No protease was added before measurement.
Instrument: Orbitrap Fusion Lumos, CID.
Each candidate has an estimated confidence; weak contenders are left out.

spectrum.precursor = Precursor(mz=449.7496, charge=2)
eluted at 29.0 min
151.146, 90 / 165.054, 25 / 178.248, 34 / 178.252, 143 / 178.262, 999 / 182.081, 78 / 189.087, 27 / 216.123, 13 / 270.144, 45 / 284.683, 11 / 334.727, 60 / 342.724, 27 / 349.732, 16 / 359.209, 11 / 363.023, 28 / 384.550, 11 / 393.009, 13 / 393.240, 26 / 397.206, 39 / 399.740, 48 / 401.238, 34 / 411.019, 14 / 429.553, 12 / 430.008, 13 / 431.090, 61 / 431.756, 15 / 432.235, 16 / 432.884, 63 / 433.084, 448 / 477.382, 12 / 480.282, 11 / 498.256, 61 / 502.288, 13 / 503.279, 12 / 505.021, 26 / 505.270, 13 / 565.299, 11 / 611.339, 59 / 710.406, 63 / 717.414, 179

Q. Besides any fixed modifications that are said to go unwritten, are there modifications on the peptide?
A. No.

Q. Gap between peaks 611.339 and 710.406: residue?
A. Here the gap is 99.067, a match for valine (V) with its residue mass of 99.068.

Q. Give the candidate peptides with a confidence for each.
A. STVLTSKY
P(correct): 98%
Close rivals: nothing close

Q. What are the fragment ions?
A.
182.08	y1 +Y
397.21	y3 +SK
498.26	y4 +T
611.34	y5 +L
710.41	y6 +V
189.09	b2 +ST
401.24	b4 +VL
502.29	b5 +T
717.41	b7 +SK
359.21	b7²⁺
270.14	b3-H2O

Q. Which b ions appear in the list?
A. b2, b4, b5 and b7.